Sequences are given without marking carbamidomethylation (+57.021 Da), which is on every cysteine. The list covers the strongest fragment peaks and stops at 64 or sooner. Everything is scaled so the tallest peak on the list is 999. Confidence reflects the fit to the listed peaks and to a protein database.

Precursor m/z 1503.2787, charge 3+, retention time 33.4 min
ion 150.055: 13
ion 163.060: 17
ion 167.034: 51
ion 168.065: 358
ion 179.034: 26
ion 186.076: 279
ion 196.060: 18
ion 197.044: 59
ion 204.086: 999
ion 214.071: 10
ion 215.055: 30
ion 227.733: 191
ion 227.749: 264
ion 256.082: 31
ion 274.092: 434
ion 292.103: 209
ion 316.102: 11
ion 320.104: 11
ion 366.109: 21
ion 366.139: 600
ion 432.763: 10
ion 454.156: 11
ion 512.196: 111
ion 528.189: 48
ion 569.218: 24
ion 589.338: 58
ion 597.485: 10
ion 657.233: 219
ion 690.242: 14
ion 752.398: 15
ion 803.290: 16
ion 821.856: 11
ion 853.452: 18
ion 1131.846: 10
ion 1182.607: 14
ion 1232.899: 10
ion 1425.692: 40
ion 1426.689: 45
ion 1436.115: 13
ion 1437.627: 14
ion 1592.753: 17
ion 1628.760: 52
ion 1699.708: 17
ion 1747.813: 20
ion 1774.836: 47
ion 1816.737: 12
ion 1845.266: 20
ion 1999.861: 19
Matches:
- N(HexNAc6Hex7Fuc1NeuAc2)ESLETYPLTMK at M+1 (confidence 0.90)
PTMs: an N-glycan of composition HexNAc6Hex7Fuc1NeuAc2 on N1
Formula: C180H292N22O107S
Backbone bonds with an ion: 4 of 11
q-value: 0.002
Stretches of unproven order: N1-E2, S3-E5, P8-K12
Peak labels:
ion 150.055: 13 = none
ion 163.060: 17 = none
ion 167.034: 51 = none
ion 168.065: 358 = HexNAc-2H2O
ion 179.034: 26 = none
ion 186.076: 279 = HexNAc-H2O
ion 196.060: 18 = none
ion 197.044: 59 = none
ion 204.086: 999 = HexNAc
ion 214.071: 10 = none
ion 215.055: 30 = none
ion 227.733: 191 = none
ion 227.749: 264 = none
ion 256.082: 31 = none
ion 274.092: 434 = NeuAc-H2O
ion 292.103: 209 = NeuAc
ion 316.102: 11 = none
ion 320.104: 11 = none
ion 366.109: 21 = none
ion 366.139: 600 = HexHexNAc
ion 432.763: 10 = none
ion 454.156: 11 = none
ion 512.196: 111 = HexHexNAcFuc
ion 528.189: 48 = Hex2HexNAc
ion 569.218: 24 = none
ion 589.338: 58 = y5
ion 597.485: 10 = none
ion 657.233: 219 = HexHexNAcNeuAc
ion 690.242: 14 = none
ion 752.398: 15 = y6
ion 803.290: 16 = none
ion 821.856: 11 = none
ion 853.452: 18 = y7
ion 1131.846: 10 = none
ion 1182.607: 14 = y10
ion 1232.899: 10 = none
ion 1425.692: 40 = Y0
ion 1426.689: 45 = Y0 13C
ion 1436.115: 13 = none
ion 1437.627: 14 = none
ion 1592.753: 17 = none
ion 1628.760: 52 = Y1
ion 1699.708: 17 = none
ion 1747.813: 20 = none
ion 1774.836: 47 = Y1+Fuc
ion 1816.737: 12 = none
ion 1845.266: 20 = none
ion 1999.861: 19 = none

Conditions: For digestion, trypsin was used. These are HCD spectra.